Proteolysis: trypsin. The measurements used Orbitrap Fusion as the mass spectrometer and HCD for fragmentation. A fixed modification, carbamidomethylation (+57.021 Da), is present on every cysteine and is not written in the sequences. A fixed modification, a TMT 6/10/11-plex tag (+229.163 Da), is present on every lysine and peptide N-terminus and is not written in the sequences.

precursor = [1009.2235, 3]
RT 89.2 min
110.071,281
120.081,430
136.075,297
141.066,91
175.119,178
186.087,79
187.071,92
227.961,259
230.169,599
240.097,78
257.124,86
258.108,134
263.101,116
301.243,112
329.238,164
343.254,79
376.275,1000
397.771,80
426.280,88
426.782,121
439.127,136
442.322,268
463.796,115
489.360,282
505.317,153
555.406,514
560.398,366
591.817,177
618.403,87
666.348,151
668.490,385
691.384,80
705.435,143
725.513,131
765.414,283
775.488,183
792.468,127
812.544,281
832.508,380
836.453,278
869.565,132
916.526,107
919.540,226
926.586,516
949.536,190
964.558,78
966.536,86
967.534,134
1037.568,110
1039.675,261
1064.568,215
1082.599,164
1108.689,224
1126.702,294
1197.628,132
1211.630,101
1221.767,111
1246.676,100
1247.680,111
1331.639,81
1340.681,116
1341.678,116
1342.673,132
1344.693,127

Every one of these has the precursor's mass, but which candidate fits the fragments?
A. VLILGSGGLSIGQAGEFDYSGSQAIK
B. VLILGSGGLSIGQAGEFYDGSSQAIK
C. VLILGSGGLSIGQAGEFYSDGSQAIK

A.

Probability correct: 0.99
Annotated peaks:
F immonium	120.08
Y immonium	136.08
int. GQ	186.09
int. GE	187.07
whole tag	230.17
int. AGE-H2O	240.10
int. GQA	257.12
int. AGE	258.11
int. FD	263.10
a1	301.24
b1	329.24
y1	376.28
b2	442.32
y2	489.36
b3	555.41
y3	560.40
b4	668.49
b5	725.51
y5	775.49
b6	812.54
y6	832.51
b7	869.57
y7	919.54
b8	926.59
b9	1039.68
y8	1082.60
b10-H2O	1108.69
b10	1126.70
y9	1197.63
b11-H2O	1221.77
y10	1344.69